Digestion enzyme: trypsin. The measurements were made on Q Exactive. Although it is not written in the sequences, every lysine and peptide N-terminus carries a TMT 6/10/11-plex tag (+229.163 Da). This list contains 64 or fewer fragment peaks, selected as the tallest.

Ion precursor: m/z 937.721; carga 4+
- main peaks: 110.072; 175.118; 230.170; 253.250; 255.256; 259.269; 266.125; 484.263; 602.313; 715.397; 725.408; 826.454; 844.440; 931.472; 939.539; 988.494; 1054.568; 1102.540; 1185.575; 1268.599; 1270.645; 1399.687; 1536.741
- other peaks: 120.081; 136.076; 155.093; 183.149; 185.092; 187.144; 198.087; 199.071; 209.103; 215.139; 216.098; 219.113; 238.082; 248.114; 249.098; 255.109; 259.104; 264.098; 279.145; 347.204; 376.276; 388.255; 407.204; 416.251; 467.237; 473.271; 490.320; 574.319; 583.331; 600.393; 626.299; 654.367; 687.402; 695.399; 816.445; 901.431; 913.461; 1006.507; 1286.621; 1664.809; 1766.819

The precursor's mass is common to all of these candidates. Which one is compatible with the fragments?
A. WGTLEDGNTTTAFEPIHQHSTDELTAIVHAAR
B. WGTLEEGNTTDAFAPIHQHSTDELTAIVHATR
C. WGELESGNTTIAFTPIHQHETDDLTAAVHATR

It is C, WGELESGNTTIAFTPIHQHETDDLTAAVHATR.

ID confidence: 0.99
Fragment ions:
602.31 b3
844.44 b5
715.40 b4
230.17 cleaved tag
110.07 imm H
1536.74 y14
931.47 b6
988.49 b7
939.54 y9
1399.69 y13
1185.58 b9-H2O
1270.65 y12
826.45 y8
266.13 HQ internal
725.41 y7
484.26 y4
1054.57 y10
1102.54 b8
175.12 y1
816.45 a5
654.37 y6
120.08 imm F
1006.51 y18++
1286.62 b10-H2O
416.25 b1
687.40 a4
583.33 y5
574.32 a3
901.43 y16++
187.14 TI-CO internal
198.09 NT-H2O internal
215.14 TI internal
473.27 b2
219.11 AF internal
467.24 y13+++
1664.81 y15
259.10 SGN internal
347.20 y3
209.10 HA internal
388.26 a1
216.10 NT internal
913.46 b6-H2O